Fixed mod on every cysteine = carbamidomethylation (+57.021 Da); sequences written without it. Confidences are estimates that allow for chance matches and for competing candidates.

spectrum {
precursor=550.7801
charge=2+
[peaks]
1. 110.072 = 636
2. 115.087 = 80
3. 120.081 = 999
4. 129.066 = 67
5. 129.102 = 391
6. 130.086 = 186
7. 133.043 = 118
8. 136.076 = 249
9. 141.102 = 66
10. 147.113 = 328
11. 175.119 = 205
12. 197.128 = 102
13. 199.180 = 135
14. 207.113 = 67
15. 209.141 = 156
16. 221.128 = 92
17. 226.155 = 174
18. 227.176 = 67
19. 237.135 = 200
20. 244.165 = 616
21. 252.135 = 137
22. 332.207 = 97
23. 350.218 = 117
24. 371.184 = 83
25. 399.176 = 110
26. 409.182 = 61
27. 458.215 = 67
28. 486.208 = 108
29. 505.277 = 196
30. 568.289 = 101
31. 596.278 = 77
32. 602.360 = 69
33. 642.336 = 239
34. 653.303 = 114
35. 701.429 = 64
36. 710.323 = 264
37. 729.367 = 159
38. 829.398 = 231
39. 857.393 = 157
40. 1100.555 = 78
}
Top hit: (pyro)-QLFSHGGFPK
How sure: very strong
Other contenders: none
Elemental formula: C53H73N13O13
Monoisotopic mass: 1099.5451 Da
Precursor error: +0.5 ppm
Neutral mass: 1099.546 Da
Ion assignments: 120.081 F immonium, 110.072 H immonium, 244.165 y2, 129.102 y1-18, 147.113 y1, 710.323 b7, 642.336 y6, 829.398 a8, 505.277 y5, 130.086 y1-17, 226.155 y2-18, 729.367 y7, 857.393 b8, 653.303 b6, 399.176 internal HGGF, 197.128 a2, 568.289 a5, 1100.555 precursor, 596.278 b5, 207.113 b2-18

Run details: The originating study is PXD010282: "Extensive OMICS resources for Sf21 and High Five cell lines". The study covers Spodoptera frugiperda and Trichoplusia ni. Digested with trypsin. Fragment m/z values are singly charged equivalents where a charge could be assigned, and as recorded otherwise.